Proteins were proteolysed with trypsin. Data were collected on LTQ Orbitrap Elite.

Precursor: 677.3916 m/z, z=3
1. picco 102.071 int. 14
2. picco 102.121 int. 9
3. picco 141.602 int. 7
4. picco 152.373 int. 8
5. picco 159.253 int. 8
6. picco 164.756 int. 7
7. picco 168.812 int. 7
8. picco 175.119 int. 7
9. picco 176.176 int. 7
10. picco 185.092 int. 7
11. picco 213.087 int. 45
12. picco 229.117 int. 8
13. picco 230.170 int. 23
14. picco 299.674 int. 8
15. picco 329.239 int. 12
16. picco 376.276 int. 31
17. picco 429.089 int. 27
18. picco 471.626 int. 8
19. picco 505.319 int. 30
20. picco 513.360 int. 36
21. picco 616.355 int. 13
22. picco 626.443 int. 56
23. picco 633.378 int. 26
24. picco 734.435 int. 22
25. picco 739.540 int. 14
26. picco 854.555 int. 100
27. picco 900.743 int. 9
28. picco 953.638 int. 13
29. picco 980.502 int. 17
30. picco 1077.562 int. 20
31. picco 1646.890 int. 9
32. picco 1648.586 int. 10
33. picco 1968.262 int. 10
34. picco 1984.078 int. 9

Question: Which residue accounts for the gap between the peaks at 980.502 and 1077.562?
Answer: The gap amounts to 97.060; the matching residue is proline (P) at residue mass 97.053.

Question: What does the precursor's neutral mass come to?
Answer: (m/z − 1.00728) × 3 = 2029.153 Da.

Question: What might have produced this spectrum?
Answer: [TMT6plex]-VLALLDVPDMTQEK[TMT6plex]
Est. probability: 0.99
Other contenders: none close

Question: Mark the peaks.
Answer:
854.555 b6
626.443 b4
213.087 PD internal
513.360 b3
376.276 y1
505.319 y2
633.378 y3
230.170 tag ion
734.435 y4
1077.562 y7
980.502 y6
739.540 b5
616.355 y3-NH3
953.638 b7
329.239 b1
229.117 LD internal
185.092 PD-CO internal